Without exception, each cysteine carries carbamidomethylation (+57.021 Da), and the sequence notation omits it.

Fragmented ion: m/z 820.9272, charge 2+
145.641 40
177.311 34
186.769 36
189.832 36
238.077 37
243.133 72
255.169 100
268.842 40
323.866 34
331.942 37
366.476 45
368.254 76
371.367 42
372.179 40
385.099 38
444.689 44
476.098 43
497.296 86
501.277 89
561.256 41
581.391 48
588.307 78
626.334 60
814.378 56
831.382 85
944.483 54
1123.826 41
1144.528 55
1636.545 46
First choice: [Formyl]-LLLEEALQDSPQTR (0.90)
Mods: formylation on the N-terminus; Formula: C70H117N19O26; Calculated monoisotopic mass: 1639.8417 Da; Precursor error: -1.1 ppm; Share of listed intensity explained: 49%; Cleavages seen: 8 of 13; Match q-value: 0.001; Protein match: DCC-interacting protein 13-beta (APPL2, Q8NEU8); Measured neutral mass: 1639.840 Da
Peak identities:
255.169 → b(2)
501.277 → y(4)
497.296 → b(4)
831.382 → y(7)
588.307 → y(5)
368.254 → b(3)
243.133 → internal LE
626.334 → b(5)
814.378 → y(7)-NH3
944.483 → y(8)

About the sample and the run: Sample organism: Homo sapiens. Sample conditions: strain: VCaP; material: prostate cancer cell line. The digestion used trypsin. Acquisition details: instrument Q Exactive Plus, fragmentation HCD.